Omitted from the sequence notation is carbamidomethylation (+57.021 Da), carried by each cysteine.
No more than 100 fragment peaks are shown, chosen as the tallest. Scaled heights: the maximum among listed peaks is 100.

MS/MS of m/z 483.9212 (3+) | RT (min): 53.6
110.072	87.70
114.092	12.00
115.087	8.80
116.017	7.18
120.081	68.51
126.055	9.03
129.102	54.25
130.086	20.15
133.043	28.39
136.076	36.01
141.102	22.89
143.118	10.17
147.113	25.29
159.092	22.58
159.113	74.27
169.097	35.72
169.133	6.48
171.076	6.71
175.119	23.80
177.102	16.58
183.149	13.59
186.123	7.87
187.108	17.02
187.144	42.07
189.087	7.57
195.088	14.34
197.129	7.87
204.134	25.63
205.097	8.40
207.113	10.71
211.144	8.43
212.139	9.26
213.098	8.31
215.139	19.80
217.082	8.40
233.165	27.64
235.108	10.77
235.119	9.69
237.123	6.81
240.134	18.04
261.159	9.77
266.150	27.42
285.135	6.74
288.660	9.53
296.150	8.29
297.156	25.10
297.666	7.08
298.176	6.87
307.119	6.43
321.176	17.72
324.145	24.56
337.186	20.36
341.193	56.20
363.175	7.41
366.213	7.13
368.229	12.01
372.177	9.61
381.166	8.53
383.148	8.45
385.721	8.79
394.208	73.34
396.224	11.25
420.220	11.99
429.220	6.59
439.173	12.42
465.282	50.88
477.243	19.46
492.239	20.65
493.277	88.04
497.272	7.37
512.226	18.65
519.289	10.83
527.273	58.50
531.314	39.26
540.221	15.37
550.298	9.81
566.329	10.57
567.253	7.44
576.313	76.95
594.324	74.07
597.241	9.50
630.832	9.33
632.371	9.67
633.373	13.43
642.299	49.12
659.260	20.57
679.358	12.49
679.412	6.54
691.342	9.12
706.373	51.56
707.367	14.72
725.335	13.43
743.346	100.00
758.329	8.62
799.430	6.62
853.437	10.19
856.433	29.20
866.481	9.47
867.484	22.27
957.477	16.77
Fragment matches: y6+ 743.346 | b6+ 493.277 | imm H 110.072 | b7-H2O+ 576.313 | b7+ 594.324 | b5+ 394.208 | y4+ 527.273 | y3+ 341.193 | y1-H2O+ 129.102 | a6+ 465.282 | y5+ 642.299 | internal TL-CO 187.144 | internal PA 169.097 | y7+ 856.433 | b3+ 266.150 | y2+ 204.134 | y1+ 147.113 | internal PAAG 297.156 | internal WH 324.145 | internal PA-CO 141.102 | imm W 159.092 | b4+ 337.186 | y1-NH3+ 130.086 | internal TL 215.139 | internal PAA 240.134 | y2-NH3+ 187.108 | y8+ 957.477 | b2-H2O+ 177.102 | internal TDWH 540.221 | internal HG 195.088 | y6-H2O+ 725.335 | internal DWH 439.173 | internal PAAGV 396.224 | a7+ 566.329 | y6++ 372.177 | internal WHG 381.166 | internal TD 217.082 | internal WH-CO 296.150 | y2-H2O+ 186.123 | internal TL-H2O 197.129 | internal TD-CO 189.087 | y6-H2O++ 363.175 | internal PAAGVT 497.272 | a5+ 366.213
Call: PPAAGVTLTDWHGK
Conf.: 99%
Modifications: none
Molecular formula: C66H100N18O19
Calculated mass: 1448.7412 Da
Intensity explained: 61%
Bonds covered: 11 of 13
Cleavage: one end was not made by the enzyme

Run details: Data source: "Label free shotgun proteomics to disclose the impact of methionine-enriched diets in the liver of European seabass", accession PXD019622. This sample is of Dicentrarchus labrax origin. Experimental condition: material: liver; time: 85 days of feeding. The peptides result from digestion with trypsin. For these measurements the instrument was Q Exactive.